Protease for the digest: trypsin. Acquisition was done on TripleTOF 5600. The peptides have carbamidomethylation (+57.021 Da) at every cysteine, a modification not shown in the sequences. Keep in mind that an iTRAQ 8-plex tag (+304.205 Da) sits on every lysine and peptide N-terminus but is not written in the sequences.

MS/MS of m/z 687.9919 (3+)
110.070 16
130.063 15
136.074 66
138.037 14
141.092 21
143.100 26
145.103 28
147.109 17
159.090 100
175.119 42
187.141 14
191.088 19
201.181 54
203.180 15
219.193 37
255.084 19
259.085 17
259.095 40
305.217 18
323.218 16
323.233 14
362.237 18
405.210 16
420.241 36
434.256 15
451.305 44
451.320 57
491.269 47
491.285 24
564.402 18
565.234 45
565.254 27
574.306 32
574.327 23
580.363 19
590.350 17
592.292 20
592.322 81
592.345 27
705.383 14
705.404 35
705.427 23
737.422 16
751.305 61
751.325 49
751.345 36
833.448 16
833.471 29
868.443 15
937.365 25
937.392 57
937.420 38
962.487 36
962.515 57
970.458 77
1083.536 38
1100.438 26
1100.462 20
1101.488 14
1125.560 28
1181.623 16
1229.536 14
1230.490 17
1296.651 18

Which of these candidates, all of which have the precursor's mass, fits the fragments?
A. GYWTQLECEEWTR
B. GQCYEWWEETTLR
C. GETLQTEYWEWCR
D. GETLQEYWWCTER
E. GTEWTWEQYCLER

D, peptide GETLQEYWWCTER. Counting the matched b and y ions gives 2 for A, 2 for B, 6 for C, 13 for D and 3 for E.

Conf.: very high, 99%
Assigned peaks: 159.090 -> imm(W), 592.322 -> b3, 136.074 -> imm(Y), 962.515 -> b6, 937.392 -> y6, 751.325 -> y5, 491.269 -> b2, 565.234 -> y4, 175.119 -> y1, 705.404 -> b4, 574.306 -> b3-H2O, 833.471 -> b5, 1125.560 -> b7, 1100.462 -> y7, 362.237 -> b1, 405.210 -> y3